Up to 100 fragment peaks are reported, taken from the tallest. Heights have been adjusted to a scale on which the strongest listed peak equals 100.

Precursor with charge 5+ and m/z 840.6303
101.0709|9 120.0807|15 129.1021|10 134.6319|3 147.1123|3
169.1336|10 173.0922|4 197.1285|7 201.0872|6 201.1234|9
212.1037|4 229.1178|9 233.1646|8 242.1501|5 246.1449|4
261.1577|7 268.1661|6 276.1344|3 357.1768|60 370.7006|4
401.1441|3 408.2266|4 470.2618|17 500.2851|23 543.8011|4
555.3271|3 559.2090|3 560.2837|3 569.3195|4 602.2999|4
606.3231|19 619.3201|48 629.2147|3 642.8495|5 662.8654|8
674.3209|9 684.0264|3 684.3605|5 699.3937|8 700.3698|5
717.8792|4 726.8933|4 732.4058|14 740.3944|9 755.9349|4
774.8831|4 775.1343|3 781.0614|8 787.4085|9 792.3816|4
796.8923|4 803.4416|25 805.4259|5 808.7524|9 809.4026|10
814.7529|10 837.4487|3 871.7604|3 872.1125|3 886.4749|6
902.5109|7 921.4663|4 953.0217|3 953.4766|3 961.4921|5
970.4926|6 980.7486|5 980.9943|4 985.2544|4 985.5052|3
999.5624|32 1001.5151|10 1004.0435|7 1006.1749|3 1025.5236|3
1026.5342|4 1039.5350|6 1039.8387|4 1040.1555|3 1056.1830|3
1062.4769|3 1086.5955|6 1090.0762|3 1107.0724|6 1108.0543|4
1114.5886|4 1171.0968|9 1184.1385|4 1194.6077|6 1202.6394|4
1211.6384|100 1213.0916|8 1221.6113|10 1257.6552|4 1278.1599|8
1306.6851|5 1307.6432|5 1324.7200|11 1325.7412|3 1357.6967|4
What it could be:
- AEENKKPNILFIITDDHAYQTLGTGNNDSPVALPNFNK, probability 99%
Modifications: none
Chemical formula: C186H288N50O61
Calculated monoisotopic mass: 4198.0971 Da
Backbone bonds with an ion: 21 of 37
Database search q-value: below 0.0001
Precursor neutral mass: 4198.115 Da
Annotated peaks: y1 +K 147.11 | y2 +N 261.16 | y3 +F 408.23 | y5 +PN 619.32 | y6 +L 732.41 | y7 +A 803.44 | y8 +V 902.51 | y9 +P 999.56 | y9^2+ 500.29 | y10 +S 1086.60 | y10^2+ 543.80 | b2 +AE 201.09 | b6 700.37 | b10^2+ 569.32 | b11^2+ +F 642.85 | b12^2+ +I 699.39 | b13^2+ +I 755.93 | b18^3+ 684.03 | b19^2+ +Y 1107.07 | b20^2+ +Q 1171.10 | b20^3+ 781.06 | b21^2+ +T 1221.61 | b21^3+ 814.75 | b22^2+ +L 1278.16 | b23^2+ +G 1306.69 | y1-H2O 129.10 | y5-NH3 602.30 | y18-NH3^2+ 921.47 | a2 173.09 | internal PVA 268.17 | internal GNND 401.14 | immonium Q 101.07 | immonium F 120.08 | b18^3+ iso1 684.36

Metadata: Organism: Akkermansia muciniphila ATCC BAA-835. Recorded for this sample: strain: MucT (ATCC BAA-835); material: cells; medium: basal medium; treatment: vehicle control; time: 21 h. Protease used: trypsin. Instrument: Orbitrap Exploris 480; fragmentation: HCD.